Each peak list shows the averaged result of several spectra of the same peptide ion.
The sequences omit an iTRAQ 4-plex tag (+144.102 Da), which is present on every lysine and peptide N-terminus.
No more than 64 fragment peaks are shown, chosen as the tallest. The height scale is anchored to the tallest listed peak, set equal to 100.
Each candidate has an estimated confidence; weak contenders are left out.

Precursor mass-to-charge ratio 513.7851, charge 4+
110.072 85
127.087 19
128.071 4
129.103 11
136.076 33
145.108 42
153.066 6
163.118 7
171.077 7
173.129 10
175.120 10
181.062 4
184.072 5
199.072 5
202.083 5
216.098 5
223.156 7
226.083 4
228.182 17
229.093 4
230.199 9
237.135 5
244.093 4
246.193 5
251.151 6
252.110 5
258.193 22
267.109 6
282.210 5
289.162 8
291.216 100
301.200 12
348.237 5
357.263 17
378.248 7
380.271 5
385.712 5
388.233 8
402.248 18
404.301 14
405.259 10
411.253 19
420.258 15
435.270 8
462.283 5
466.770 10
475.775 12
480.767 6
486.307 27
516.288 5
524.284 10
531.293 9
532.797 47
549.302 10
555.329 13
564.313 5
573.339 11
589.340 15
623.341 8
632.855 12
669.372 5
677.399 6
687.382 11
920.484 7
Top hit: LVESNTSINEKEEK
Probability correct: 0.99
Modified residues: only the fixed ones
Elemental formula: C79[13C]9H150N21[15N]3O31
Calculated mass: 2051.1112 Da
Intensity explained: 55%
Bond coverage: 13 of 13
Residues whose order the peaks leave open: none
Peaks accounted for:
110.072 85 ?
127.087 19 ?
128.071 4 ?
129.103 11 ?
136.076 33 ?
145.108 42 cleaved tag
153.066 6 ?
163.118 7 ?
171.077 7 ?
173.129 10 ?
175.120 10 ?
181.062 4 ?
184.072 5 int SN-18
199.072 5 ?
202.083 5 int SN
216.098 5 int NT
223.156 7 ?
226.083 4 int NE-18
228.182 17 ?
229.093 4 ?
230.199 9 a(1)
237.135 5 ?
244.093 4 int NE
246.193 5 ?
251.151 6 ?
252.110 5 ?
258.193 22 b(1)
267.109 6 ?
282.210 5 ?
289.162 8 ?
291.216 100 y(1)
301.200 12 ?
348.237 5 ?
357.263 17 b(2)
378.248 7 ?
380.271 5 ?
385.712 5 ?
388.233 8 ?
402.248 18 y(2)-18
404.301 14 ?
405.259 10 ?
411.253 19 y(4)^2+
420.258 15 y(2)
435.270 8 ?
462.283 5 ?
466.770 10 y(5)-18^2+
475.775 12 y(5)^2+
480.767 6 ?
486.307 27 b(3)
516.288 5 int NEK
524.284 10 y(6)-17^2+
531.293 9 y(3)-18
532.797 47 y(6)^2+
549.302 10 y(3)
555.329 13 b(4)-18
564.313 5 ?
573.339 11 b(4)
589.340 15 y(7)^2+
623.341 8 ?
632.855 12 y(8)^2+
669.372 5 b(5)-18
677.399 6 ?
687.382 11 b(5)
920.484 7 ?

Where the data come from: Source species: Plasmodium falciparum. The spectra were recorded with HCD fragmentation.